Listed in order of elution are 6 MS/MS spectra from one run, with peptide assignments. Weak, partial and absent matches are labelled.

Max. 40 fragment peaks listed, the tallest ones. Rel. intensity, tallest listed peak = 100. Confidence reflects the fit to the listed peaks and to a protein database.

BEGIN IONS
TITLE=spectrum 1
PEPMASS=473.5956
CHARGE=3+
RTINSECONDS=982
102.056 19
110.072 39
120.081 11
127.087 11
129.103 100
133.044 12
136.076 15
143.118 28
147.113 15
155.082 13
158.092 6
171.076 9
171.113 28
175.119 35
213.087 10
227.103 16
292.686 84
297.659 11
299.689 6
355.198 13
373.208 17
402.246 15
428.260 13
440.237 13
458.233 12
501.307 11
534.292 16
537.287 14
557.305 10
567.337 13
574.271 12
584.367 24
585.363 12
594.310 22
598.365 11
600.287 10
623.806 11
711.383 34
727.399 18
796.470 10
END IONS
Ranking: unassigned
Precursor neutral mass: 1417.765 Da

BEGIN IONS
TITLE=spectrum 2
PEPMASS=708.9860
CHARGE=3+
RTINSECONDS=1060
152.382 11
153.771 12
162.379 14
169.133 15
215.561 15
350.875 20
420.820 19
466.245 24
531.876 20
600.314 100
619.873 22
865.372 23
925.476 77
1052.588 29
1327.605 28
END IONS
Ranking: {"SHAAVC(cam)TAC(cam)QNPVEPEAQR": "60%"}
Precursor neutral mass: 2123.936 Da
Fragment assignments: 600.314 -> y5 | 925.476 -> y8 | 1327.605 -> y11 | 466.245 -> b5

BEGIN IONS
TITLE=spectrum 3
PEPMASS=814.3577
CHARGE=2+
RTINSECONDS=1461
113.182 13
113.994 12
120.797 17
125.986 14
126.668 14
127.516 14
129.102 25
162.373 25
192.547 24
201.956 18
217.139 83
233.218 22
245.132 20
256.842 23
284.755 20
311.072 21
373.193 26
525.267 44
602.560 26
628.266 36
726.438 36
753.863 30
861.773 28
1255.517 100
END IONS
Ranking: {"MLQPC(cam)GPPSDKPDDA": "60%"}
Precursor neutral mass: 1626.701 Da
Fragment assignments: 1255.517 -> y12 | 217.139 -> a2 | 525.267 -> int(PPSDK) | 628.266 -> y12^2 | 373.193 -> b3 | 245.132 -> b2

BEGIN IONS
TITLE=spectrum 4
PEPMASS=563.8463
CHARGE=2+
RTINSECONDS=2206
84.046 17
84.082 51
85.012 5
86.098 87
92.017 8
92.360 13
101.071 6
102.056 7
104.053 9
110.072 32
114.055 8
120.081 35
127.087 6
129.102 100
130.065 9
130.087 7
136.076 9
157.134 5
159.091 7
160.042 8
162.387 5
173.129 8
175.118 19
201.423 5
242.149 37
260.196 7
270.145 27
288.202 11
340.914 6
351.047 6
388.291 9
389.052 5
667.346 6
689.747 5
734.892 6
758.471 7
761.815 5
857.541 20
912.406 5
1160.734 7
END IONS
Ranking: {"(ac)-AGVVELQKLK": "55%"}
Precursor neutral mass: 1125.678 Da
Fragment assignments: 129.102 -> y1-H2O | 86.098 -> imm. L/I | 84.082 -> imm. K-NH3 | 242.149 -> a3 | 270.145 -> b3 | 857.541 -> y7 | 84.046 -> imm. E-H2O | 388.291 -> y3 | 114.055 -> b1 | 102.056 -> imm. E | 758.471 -> y6 | 260.196 -> y2 | 130.087 -> y1-NH3 | 101.071 -> imm. Q

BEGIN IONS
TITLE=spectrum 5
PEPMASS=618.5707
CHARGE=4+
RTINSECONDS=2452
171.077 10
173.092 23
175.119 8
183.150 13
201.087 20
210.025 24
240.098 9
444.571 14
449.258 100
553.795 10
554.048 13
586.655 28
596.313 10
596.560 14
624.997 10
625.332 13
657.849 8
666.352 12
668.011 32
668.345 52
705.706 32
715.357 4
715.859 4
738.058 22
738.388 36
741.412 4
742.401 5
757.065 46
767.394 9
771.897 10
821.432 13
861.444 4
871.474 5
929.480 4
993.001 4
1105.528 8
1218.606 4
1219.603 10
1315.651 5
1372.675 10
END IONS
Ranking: no peptide assigned
Precursor neutral mass: 2470.254 Da

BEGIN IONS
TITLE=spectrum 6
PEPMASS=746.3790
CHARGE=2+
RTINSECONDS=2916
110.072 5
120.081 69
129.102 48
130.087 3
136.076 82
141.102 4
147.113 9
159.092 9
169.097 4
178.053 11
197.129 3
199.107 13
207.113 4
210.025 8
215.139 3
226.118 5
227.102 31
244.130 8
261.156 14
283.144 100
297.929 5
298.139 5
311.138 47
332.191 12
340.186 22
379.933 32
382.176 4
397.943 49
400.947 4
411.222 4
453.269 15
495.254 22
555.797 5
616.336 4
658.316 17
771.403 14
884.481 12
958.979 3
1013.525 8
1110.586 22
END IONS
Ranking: none found
Precursor neutral mass: 1490.743 Da

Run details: The sample was prepared from Salmo salar. The study tested how diets with graded levels of black soldier fly larvae meal or paste, replacing part of the protein of a fishmeal and plant protein control diet, affect gut health, immune response and the skin mucus proteome of pre-smolt Atlantic salmon. Seven diets (two controls, three larvae meal levels, two larvae paste levels) were fed to triplicate tanks for seven weeks, and skin mucus from three fish per diet was analysed by label-free proteomics. The sample: material: skin mucus; time: 7 weeks of feeding. For digestion, trypsin was used. Fragment spectra were generated by HCD and measured on Q Exactive.